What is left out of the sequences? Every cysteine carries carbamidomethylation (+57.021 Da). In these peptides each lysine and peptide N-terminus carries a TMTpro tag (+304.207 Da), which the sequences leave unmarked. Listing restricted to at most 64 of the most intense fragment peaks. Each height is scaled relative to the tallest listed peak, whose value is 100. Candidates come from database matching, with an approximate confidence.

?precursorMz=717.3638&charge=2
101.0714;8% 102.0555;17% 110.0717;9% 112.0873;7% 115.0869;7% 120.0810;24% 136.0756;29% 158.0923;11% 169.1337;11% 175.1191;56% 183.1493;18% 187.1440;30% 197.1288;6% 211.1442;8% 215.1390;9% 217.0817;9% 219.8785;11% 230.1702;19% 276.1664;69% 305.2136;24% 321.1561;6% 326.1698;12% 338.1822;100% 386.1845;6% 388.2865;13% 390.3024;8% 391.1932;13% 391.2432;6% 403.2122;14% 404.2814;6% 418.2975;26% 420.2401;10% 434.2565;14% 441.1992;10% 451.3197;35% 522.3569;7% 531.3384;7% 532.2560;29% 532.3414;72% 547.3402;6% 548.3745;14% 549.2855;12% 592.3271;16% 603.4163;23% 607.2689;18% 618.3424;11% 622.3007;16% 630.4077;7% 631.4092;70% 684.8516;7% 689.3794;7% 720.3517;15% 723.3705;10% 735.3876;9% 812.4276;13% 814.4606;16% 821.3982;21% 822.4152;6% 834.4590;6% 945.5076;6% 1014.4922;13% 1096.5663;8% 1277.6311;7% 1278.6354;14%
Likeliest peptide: DSDIVFDYR
Reliability: secure
Calculated monoisotopic mass: 1432.7159 Da
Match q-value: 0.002
Marked peaks:
  175.1191 y(1) +R
  338.1822 y(2) +Y
  812.4276 y(6)
  1014.4922 y(8) +SD
  420.2401 b(1) +D
  622.3007 b(3) +SD
  735.3876 b(4) +I
  834.4590 b(5) +V
  1096.5663 b(7) +FD
  158.0923 y(1)-NH3
  321.1561 y(2)-NH3
  112.0873 imm(R-NH3)
  120.0810 imm(F)
  136.0756 imm(Y)
  305.2136 tag ion

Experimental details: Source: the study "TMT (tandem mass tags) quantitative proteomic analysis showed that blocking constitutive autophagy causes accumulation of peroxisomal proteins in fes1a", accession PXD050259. The sample was prepared from Arabidopsis thaliana. Sample details: material: seedlings; medium: MS solid medium. Digestion enzyme: trypsin. The instrument was Q Exactive HF, and the fragmentation method was HCD.